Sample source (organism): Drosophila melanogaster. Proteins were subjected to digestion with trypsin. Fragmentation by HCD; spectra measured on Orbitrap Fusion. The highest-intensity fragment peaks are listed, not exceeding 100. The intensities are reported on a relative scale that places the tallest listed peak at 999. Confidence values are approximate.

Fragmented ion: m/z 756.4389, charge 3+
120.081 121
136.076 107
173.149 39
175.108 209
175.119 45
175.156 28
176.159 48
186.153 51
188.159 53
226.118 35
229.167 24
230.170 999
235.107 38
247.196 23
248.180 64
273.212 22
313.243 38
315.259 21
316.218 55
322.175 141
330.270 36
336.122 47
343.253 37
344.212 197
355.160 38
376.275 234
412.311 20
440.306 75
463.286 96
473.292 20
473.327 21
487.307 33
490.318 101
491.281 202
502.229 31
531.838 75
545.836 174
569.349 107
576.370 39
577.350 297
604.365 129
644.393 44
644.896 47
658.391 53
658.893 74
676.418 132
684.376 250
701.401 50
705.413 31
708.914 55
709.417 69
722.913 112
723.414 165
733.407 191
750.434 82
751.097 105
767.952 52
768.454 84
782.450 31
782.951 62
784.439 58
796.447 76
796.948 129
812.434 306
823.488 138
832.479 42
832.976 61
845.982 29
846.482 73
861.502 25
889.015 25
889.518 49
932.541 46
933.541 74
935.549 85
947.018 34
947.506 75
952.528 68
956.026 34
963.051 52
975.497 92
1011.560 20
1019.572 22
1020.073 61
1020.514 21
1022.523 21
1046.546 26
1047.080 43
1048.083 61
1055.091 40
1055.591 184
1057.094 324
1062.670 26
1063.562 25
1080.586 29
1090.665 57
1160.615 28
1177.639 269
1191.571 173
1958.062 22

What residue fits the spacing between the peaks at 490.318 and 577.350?
A difference of 87.032 is observed; it matches serine (S), residue mass 87.032.

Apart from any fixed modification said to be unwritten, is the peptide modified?
Yes, specifically a TMT 6/10/11-plex tag on the N-terminus, a TMT 6/10/11-plex tag on K5 and a TMT 6/10/11-plex tag on K13.

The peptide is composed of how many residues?
13 residues long.

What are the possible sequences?
[+229.1629]-NFIEK[+229.1629]PQEFVSNK[+229.1629] (99%)

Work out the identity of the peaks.
376.275 is y1; 490.318 is y2; 577.350 is y3; 676.418 is y4; 823.488 is y5; 952.528 is y6; 1080.586 is y7; 1177.639 is y8; 767.952 is y9^2+; 832.479 is y10^2+; 889.015 is y11^2+; 344.212 is b1; 491.281 is b2; 604.365 is b3; 733.407 is b4; 1090.665 is b5; 545.836 is b5^2+; 658.391 is b7^2+; 722.913 is b8^2+; 796.447 is b9^2+; 845.982 is b10^2+; 473.292 is y2-17; 1063.562 is y7-17; 1160.615 is y8-17; 316.218 is a1; 463.286 is a2; 576.370 is a3; 705.413 is a4; 1062.670 is a5; 750.434 is precursor-18^3+; 355.160 is PQE internal; 502.229 is PQEF internal; 120.081 is immonium F; 230.170 is tag ion; 658.893 is b7^2+ isotope; 723.414 is b8^2+ isotope; 768.454 is y9^2+ isotope; 796.948 is b9^2+ isotope; 832.976 is y10^2+ isotope; 889.518 is y11^2+ isotope

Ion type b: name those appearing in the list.
b1, b2, b3, b4, b5, b7, b8, b9 and b10.

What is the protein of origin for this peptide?
Mannose-1-phosphate guanylyltransferase catalytic subunit beta (Gmppb, Q7JZB4), residues 167 to 179.

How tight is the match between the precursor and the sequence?
Theoretical m/z = 756.4383, thus error = +0.8 ppm.

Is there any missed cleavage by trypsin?
Zero.